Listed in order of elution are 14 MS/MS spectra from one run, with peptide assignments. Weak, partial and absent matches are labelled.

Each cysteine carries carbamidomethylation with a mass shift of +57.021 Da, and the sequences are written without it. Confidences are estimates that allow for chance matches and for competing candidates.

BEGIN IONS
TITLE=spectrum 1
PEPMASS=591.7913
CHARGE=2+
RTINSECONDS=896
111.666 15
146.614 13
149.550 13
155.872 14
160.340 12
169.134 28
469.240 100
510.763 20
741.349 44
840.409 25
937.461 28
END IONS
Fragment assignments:
ion	m/z
y6	741.35
y7	840.41
y8	937.46
y8^2	469.24
y9-H2O^2	510.76
Candidate: SGTPVEEAQHK (confidence 0.90)

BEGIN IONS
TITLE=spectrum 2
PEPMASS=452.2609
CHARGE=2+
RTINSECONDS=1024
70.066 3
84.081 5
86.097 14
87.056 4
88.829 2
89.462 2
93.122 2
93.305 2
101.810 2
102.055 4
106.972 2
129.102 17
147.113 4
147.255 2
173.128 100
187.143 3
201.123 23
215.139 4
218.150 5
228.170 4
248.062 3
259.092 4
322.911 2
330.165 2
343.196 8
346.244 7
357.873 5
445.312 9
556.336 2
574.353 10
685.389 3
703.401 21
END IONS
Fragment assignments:
ion	m/z
y1	147.11
y2	218.15
y3	346.24
y4	445.31
y5	574.35
y6	703.40
b2	201.12
b3	330.17
y1-H2O	129.10
y6-H2O	685.39
y6-H2O^2	343.20
a2	173.13
int(VK)	228.17
int(EE)	259.09
imm. K-NH3	84.08
imm. L/I	86.10
imm. E	102.06
Candidate: SLEEVKAK (confidence 0.99)

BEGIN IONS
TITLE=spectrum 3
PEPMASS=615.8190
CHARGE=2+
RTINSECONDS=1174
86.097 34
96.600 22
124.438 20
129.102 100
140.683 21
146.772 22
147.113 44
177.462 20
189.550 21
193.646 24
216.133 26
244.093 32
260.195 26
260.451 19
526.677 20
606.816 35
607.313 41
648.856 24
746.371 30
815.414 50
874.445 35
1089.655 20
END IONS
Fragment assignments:
ion	m/z
y1	147.11
y2	260.20
y6	746.37
y7	874.45
b2	244.09
y1-H2O	129.10
precursor-H2O^2	606.82
precursor-NH3^2	607.31
imm. L/I	86.10
Candidate: ENIKNDQELK (confidence 0.99)

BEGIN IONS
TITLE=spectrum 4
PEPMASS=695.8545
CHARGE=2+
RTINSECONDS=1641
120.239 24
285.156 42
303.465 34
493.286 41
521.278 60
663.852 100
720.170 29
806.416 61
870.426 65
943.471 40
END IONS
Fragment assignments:
ion	m/z
y8	870.43
b3	285.16
b5	521.28
a5	493.29
precursor-CH4SO^2	663.85
Candidate: GLNVHPM[Oxidation]HIGGSR (confidence 0.60); else none of these (confidence 0.40)

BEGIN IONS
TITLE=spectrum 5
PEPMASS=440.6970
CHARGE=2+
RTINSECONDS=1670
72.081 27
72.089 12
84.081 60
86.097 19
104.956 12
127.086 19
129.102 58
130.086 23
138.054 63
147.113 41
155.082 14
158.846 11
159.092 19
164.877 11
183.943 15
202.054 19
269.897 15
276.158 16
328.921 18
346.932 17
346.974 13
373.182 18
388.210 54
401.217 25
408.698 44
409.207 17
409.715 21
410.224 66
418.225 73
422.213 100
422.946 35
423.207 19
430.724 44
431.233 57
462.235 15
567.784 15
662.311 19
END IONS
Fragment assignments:
ion	m/z
y1	147.11
y2	276.16
y3	462.24
y5	662.31
y1-H2O	129.10
y1-NH3	130.09
b2-CH4SO	155.08
precursor-CH4SO^2	408.70
imm. K-NH3	84.08
imm. W	159.09
Candidate: AM[Oxidation]EAWEK (confidence 0.90)

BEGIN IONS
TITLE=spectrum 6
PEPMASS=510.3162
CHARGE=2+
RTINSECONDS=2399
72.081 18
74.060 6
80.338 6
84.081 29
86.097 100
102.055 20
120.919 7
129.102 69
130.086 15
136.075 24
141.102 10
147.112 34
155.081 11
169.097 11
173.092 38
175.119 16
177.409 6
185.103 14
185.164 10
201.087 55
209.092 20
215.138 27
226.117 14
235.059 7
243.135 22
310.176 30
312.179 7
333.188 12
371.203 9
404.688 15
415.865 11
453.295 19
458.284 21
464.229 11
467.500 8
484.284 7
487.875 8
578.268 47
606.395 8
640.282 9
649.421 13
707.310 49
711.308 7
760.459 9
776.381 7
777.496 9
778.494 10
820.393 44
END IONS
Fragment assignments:
ion	m/z
y1	147.11
y2	310.18
y5	649.42
y6	777.50
y7^2	453.30
b3	371.20
b4	484.28
y1-H2O	129.10
y1-NH3	130.09
y6-NH3	760.46
b2-NH3	226.12
imm. K-NH3	84.08
imm. L/I	86.10
imm. Y	136.08
Candidate: NKQLLIYK (confidence 0.99)

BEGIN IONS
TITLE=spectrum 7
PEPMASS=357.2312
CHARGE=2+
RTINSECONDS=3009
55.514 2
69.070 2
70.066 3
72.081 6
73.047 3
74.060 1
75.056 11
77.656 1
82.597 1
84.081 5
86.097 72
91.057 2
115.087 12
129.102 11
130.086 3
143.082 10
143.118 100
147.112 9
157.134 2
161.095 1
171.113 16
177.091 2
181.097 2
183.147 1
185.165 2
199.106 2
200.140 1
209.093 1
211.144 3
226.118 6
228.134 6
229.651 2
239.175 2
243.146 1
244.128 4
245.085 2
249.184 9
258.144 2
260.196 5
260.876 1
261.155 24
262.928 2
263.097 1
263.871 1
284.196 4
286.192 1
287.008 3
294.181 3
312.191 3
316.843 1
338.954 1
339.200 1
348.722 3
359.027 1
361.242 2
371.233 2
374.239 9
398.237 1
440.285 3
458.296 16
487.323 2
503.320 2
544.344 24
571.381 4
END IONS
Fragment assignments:
ion	m/z
y1	147.11
y2	260.20
y3	361.24
y4	458.30
y4^2	229.65
y5	571.38
y5^2	286.19
b2	143.08
y1-H2O	129.10
y1-NH3	130.09
y4-H2O	440.29
a2	115.09
precursor-NH3^2	348.72
int(LPT-H2O)	294.18
int(LPT)	312.19
imm. P	70.07
imm. T	74.06
imm. K-NH3	84.08
imm. L/I	86.10
Candidate: AALPTIK (confidence 0.99)

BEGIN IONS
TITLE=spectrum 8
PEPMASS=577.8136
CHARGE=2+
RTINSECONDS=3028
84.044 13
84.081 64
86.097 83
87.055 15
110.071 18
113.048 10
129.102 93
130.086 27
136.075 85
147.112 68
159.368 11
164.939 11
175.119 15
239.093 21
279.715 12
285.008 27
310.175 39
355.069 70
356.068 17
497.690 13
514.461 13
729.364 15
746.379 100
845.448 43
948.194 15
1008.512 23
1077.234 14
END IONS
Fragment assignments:
ion	m/z
y1	147.11
y2	310.18
b6	746.38
b7	845.45
b8	1008.51
y1-H2O	129.10
y1-NH3	130.09
imm. K-NH3	84.08
imm. L/I	86.10
imm. Y	136.08
Candidate: RTPLYDVYK (confidence 0.90)

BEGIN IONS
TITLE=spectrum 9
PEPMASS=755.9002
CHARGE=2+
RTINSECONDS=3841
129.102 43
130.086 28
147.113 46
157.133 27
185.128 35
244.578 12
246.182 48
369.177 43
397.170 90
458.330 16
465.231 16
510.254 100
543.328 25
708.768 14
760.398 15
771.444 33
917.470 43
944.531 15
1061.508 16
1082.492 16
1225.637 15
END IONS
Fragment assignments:
ion	m/z
y1	147.11
y2	246.18
y6	771.44
y10	1225.64
b2	185.13
y1-H2O	129.10
y1-NH3	130.09
a2	157.13
Candidate: LATETSHPEWLVK (confidence 0.90)

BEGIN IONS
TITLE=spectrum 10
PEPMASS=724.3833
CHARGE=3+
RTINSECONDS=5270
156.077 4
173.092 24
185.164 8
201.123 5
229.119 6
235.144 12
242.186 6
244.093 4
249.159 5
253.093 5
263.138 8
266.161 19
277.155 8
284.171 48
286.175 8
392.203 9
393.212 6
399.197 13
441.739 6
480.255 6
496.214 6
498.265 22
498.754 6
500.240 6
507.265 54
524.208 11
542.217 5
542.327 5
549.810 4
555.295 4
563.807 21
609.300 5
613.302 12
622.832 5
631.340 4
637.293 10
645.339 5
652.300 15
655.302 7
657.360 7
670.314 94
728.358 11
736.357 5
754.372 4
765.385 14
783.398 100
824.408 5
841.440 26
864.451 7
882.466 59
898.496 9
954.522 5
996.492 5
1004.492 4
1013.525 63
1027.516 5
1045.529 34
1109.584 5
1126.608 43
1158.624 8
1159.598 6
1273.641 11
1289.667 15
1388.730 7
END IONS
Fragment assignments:
ion	m/z
y2	284.17
y3	399.20
y4	498.27
y6	670.31
y7	783.40
y7^2	392.20
y8	882.47
y8^2	441.74
y9	1045.53
y11	1273.64
b2	173.09
b3	286.18
b5	542.33
b6	657.36
b7^2	393.21
b8	898.50
b9	1013.53
b9^2	507.27
b10	1126.61
b10^2	563.81
b11	1289.67
b11^2	645.34
b12	1388.73
y2-H2O	266.16
y4-H2O	480.26
y6-H2O	652.30
y7-H2O	765.39
y8-H2O	864.45
y9-H2O	1027.52
b9-NH3	996.49
b9-NH3^2	498.75
b10-NH3	1109.58
b10-NH3^2	555.30
int(LD-CO)	201.12
int(LD)	229.12
int(YV-CO)	235.14
int(LK)	242.19
int(QD)	244.09
int(LY-CO)	249.16
int(DH)	253.09
int(YV)	263.14
int(LY)	277.16
Candidate: TALKQDQLDLYVIGDVDHK (confidence 0.99)

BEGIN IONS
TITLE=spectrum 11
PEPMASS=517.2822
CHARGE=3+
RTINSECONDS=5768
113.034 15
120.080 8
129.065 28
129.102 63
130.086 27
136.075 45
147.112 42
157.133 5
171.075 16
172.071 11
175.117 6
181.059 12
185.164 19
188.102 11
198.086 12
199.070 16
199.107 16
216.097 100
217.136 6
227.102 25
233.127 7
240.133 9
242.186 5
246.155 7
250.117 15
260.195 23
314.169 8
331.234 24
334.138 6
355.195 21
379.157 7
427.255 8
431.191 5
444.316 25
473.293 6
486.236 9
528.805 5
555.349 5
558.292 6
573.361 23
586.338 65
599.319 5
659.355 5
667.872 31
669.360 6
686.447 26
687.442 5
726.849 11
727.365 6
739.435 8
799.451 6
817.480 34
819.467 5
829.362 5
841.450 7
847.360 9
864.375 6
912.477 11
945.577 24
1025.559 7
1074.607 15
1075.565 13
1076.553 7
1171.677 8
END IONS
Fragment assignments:
ion	m/z
y1	147.11
y2	260.20
y3	331.23
y4	444.32
y5	573.36
y6	686.45
y7	817.48
y8	945.58
y8^2	473.29
y9	1074.61
y10	1171.68
y10^2	586.34
y11^2	667.87
b2	216.10
b3	379.16
b7	864.38
y1-H2O	129.10
y1-NH3	130.09
y2-H2O	242.19
y5-H2O	555.35
y9-H2O^2	528.81
y11-NH3^2	659.36
b2-H2O	198.09
b2-NH3	199.07
b7-NH3	847.36
a2	188.10
int(PE-CO)	199.11
int(PE)	227.10
int(ELA)	314.17
int(PEK)	355.20
int(LELA)	427.26
int(PEKM)	486.24
int(PEKML)	599.32
imm. Y	136.08
Candidate: TNYPEKMLELAIK (confidence 0.99)

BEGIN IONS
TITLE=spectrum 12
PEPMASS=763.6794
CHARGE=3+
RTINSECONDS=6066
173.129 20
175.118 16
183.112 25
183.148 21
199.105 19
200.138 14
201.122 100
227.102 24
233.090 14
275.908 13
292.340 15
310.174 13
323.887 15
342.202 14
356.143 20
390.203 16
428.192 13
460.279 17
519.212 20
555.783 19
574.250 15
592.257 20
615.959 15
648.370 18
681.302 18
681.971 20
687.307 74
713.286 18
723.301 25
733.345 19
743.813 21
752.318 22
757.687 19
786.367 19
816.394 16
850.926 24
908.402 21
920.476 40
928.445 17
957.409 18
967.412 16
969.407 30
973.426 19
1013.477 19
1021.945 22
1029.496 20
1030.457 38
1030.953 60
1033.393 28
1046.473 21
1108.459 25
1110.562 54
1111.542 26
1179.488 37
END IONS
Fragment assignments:
ion	m/z
y1	175.12
y4	390.20
y6	592.26
y7	723.30
y9	1033.39
b9	1046.47
y6-H2O	574.25
b6-NH3	687.31
Candidate: LM[Oxidation]QSLDEVNPIYM[Oxidation]MSDSGAR (confidence 0.85); else none of these (confidence 0.15)

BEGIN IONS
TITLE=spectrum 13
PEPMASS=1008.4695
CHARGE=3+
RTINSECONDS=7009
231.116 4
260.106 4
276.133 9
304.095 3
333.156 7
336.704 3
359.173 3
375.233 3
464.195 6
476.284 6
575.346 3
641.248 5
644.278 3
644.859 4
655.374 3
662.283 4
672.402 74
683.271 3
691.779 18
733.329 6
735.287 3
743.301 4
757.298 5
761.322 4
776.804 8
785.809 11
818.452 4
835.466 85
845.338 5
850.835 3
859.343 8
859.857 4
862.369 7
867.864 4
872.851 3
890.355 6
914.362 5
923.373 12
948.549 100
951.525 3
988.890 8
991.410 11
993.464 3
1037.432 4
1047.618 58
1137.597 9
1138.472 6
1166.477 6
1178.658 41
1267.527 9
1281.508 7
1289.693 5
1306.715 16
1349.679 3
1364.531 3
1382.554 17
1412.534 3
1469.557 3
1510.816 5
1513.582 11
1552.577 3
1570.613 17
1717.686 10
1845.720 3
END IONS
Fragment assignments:
ion	m/z
y3	375.23
y4	476.28
y5	575.35
y6	672.40
y6^2	336.70
y7	835.47
y8	948.55
y9	1047.62
y10	1178.66
y11	1306.72
y13	1510.82
b5	662.28
b6	733.33
b7	862.37
b8	991.41
b9	1138.47
b10	1267.53
b11	1382.55
b11^2	691.78
b12	1513.58
b12^2	757.30
b13	1570.61
b13^2	785.81
b14	1717.69
b14^2	859.34
b15	1845.72
b15^2	923.37
b16^2	988.89
y6-NH3	655.37
y11-NH3	1289.69
y11-H2O^2	644.86
b5-H2O	644.28
b11-H2O	1364.53
b13-H2O	1552.58
b13-H2O^2	776.80
b15-H2O^2	914.36
int(MV)	231.12
int(QM)	260.11
int(FQ)	276.13
int(DMG)	304.10
int(GFQ)	333.16
int(QMV)	359.17
int(YYH)	464.20
int(PYYHAE)	761.32
Candidate: TPYYHAEEFEDMGFQMVIYPVTSLR (confidence 0.99)

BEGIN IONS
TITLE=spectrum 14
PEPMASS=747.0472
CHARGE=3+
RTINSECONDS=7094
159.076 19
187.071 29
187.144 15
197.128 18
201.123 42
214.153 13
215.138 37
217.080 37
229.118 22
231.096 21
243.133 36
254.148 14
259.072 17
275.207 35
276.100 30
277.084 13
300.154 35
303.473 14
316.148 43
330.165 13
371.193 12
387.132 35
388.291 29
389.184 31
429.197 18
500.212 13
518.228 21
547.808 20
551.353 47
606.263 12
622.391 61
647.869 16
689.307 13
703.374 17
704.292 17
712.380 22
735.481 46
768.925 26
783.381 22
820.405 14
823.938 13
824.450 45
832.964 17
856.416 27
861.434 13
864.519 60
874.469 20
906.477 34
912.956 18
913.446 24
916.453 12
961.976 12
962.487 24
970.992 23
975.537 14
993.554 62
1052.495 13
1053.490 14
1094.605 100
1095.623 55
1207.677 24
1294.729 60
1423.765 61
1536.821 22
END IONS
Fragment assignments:
ion	m/z
y8	1052.50
y14^2	856.42
y15^2	912.96
y16^2	962.49
b2	217.08
b3	316.15
y8 M+1	1053.49
Candidate: TDVVLFGDIVQHFDTLYEK (confidence 0.90)
Probable co-eluting peptide: ADLEM[Oxidation]QIESLTEELAYLKK (3+), giving b2 187.07, y2 275.21, b3 300.15, y3 388.29, b4 429.20, y4 551.35, y5 622.39, b6 704.29, y8 993.55, y9 1094.61, y10 1207.68, y12 1423.77

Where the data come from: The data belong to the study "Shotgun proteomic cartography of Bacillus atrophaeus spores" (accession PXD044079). Species sampled: Bacillus atrophaeus ATCC 9372. Proteolytic enzyme: trypsin. Analysis was carried out on Q Exactive HF.